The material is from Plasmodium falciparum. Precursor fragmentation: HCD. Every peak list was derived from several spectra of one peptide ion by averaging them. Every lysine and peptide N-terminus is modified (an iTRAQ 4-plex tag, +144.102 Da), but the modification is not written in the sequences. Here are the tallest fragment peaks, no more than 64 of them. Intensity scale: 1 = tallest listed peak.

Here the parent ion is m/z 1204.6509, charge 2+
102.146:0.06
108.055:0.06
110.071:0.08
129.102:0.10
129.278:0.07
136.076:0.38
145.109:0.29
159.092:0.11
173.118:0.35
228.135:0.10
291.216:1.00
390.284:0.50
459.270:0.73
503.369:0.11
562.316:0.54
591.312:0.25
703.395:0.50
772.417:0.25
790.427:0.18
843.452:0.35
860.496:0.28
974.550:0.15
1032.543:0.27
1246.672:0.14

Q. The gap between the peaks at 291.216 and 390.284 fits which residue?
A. Peak-to-peak difference 99.068; matches valine (V), residue mass 99.068.

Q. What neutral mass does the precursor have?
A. M = (m/z − 1.00728) × 2 = 2407.287 Da.

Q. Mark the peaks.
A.
mz,ion
291.216,y1
390.284,y2
503.369,y3
860.496,y6
1032.543,y8
1246.672,y10
459.270,b3
703.395,b5
790.427,b6
974.550,b8
772.417,b6-H2O
843.452,b7-H2O
228.135,internal NI
145.109,intact tag

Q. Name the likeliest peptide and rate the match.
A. LSNMISALSTTIGDENNIVK
Estimated confidence: high

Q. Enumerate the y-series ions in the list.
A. y1, y2, y3, y6, y8 and y10.